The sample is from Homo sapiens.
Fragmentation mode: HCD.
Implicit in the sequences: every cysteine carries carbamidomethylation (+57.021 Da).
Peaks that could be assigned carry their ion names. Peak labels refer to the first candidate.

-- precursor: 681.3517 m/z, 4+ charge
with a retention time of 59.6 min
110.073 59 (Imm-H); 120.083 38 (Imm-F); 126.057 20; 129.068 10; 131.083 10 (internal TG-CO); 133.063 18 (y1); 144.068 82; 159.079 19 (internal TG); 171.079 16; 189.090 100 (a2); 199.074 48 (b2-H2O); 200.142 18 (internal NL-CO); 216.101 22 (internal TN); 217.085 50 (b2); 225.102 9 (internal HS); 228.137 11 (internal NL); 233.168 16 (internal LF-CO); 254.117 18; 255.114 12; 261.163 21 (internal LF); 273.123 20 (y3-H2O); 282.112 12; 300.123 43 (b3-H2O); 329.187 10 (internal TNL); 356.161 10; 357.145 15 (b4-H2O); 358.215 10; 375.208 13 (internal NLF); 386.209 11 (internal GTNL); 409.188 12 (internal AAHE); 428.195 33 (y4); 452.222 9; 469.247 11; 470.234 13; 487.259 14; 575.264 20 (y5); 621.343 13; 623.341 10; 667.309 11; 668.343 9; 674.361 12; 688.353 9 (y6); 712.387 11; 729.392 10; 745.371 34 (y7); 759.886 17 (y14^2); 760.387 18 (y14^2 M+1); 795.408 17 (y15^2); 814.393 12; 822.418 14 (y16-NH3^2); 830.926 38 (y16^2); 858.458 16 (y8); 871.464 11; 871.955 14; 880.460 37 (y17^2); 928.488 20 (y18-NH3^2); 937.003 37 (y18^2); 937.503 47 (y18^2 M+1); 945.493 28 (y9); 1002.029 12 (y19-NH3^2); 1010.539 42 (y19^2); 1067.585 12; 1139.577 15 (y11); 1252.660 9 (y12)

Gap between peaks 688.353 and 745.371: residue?
The difference is 57.018, which corresponds to glycine (G), residue mass 57.021.

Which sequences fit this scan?
DTTGTNLFLVAAHEIGHSLGLFHSAN [0.99]

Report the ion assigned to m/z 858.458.
The ion y8 gives the peak at m/z 858.458; it corresponds to the last 8 residues (LGLFHSAN), charge 1+.

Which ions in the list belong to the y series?
y1, y4, y5, y6, y7, y8, y9, y11, y12, y14, y15, y16, y17, y18 and y19.